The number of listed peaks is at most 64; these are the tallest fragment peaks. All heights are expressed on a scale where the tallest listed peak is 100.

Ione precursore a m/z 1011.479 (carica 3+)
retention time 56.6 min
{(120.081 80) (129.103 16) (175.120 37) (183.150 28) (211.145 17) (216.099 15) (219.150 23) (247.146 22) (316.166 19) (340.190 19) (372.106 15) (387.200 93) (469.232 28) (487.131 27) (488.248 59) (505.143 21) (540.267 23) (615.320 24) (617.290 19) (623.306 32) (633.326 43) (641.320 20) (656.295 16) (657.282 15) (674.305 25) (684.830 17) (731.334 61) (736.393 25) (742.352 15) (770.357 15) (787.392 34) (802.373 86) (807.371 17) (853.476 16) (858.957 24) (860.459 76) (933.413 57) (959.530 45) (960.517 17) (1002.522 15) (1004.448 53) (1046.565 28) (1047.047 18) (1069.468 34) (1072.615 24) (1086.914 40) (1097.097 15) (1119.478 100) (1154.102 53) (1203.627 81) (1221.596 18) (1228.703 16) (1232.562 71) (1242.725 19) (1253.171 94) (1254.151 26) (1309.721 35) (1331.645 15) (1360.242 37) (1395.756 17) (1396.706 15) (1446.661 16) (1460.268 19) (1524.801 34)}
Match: VFSLDAPETFNFAFDVLDAMANETPDR
Estimated probability: 99%
Theoretical neutral mass: 3031.3910 Da
Explained intensity: 40%
Bonds covered: 13 of 26
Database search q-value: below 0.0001
Protein's organism: Nitratidesulfovibrio vulgaris
Residues the ladder does not order: V1-F2, S3-A6, P7-F14, D15-V16, P25-D26
Labelled peaks:
175.120: y1
387.200: y3
488.248: y4
617.290: y5
731.334: y6
802.373: y7
933.413: y8
1004.448: y9
1119.478: y10
1232.562: y11
1446.661: y13
247.146: b2
633.326: b6
316.166: b3-H2O
615.320: b6-H2O
219.150: a2
120.081: imm. F

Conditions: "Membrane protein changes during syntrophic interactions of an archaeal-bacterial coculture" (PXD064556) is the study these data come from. Species listed for the study: Nitratidesulfovibrio vulgaris str. Hildenborough and Methanococcus maripaludis S2. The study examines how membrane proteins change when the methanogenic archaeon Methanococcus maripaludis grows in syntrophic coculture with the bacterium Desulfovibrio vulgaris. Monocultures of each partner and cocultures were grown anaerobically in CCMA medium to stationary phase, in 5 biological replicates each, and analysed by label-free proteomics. Experimental condition: material: whole cells; medium: CCMA medium, anaerobic, 37 °C; time: stationary phase. For digestion, trypsin was used. MS instrument: Orbitrap Exploris 480 | fragmentation: HCD.